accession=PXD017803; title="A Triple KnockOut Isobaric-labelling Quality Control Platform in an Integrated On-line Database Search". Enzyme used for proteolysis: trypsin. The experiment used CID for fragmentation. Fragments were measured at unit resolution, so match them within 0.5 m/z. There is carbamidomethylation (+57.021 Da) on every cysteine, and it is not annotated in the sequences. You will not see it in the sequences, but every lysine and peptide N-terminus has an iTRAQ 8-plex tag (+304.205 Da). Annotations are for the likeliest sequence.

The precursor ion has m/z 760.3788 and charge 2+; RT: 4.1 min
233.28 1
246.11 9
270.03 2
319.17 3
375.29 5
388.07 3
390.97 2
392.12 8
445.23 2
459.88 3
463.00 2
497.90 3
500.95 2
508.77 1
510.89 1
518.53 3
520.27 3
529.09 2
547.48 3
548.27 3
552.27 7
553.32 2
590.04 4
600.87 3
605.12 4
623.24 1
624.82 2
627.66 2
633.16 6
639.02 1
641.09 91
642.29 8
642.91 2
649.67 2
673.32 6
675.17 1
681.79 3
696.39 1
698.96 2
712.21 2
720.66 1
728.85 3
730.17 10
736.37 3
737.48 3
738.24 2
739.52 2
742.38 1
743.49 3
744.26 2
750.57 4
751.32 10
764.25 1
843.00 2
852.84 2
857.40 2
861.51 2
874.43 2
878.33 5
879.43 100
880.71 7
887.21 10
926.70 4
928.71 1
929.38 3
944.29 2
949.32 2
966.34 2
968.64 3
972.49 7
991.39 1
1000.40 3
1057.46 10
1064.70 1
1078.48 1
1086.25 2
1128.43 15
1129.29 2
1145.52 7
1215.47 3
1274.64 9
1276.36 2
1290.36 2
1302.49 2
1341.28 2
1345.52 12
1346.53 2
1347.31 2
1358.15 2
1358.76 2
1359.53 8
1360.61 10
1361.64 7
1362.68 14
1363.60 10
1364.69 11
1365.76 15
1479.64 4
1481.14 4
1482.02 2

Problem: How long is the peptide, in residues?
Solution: The peptide is 11 residues long.

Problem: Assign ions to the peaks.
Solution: 246.11 y2 +AR | 375.29 y3 +E | 641.09 y5 +HE | 887.21 y7 +MD | 1000.40 y8 +I | 1057.46 y9 +G | 1128.43 y10 +A | 392.12 b1 +S | 520.27 b3 +AG | 633.16 b4 +I | 879.43 b6 +MD | 1145.52 b8 +HE | 1274.64 b9 +E | 1345.52 b10 +A | 736.37 a5 | 751.32 precursor-H2O^2 | 642.29 y5 13C | 1129.29 y10 13C | 1346.53 b10 13C

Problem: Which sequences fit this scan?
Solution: SAGIMDHEEAR
Match confidence: near certain
Could also be: n/a

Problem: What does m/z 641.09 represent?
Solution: Peak at m/z 641.09, assigned y5: the last 5 residues (HEEAR), charge 1+.